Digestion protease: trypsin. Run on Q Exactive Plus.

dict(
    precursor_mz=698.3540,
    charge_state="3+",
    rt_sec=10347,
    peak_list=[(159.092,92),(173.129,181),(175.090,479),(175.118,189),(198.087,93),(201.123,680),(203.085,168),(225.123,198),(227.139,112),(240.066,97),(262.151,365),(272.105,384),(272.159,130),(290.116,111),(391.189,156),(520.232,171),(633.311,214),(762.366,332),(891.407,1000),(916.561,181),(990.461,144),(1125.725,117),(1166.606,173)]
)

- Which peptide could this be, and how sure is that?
  AMSIASILTNTVEELEESR
How sure: firm, 99%
Not ruled out: none

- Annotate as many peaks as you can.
  175.12 (y1+ +R); 262.15 (y2+ +S); 391.19 (y3+ +E); 520.23 (y4+ +E); 633.31 (y5+ +L); 762.37 (y6+ +E); 891.41 (y7+ +E); 990.46 (y8+ +V); 203.09 (b2+ +AM); 290.12 (b3+ +S); 272.11 (b3-H2O+); 175.09 (a2+); 173.13 (SI-CO internal); 201.12 (SI internal); 272.16 (SIA internal)

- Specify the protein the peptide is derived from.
  Sodium channel protein type 1 subunit alpha (Scn1a, A2APX8), residues 713 to 731.

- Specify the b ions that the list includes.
  b2 and b3.

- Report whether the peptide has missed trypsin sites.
  No, none.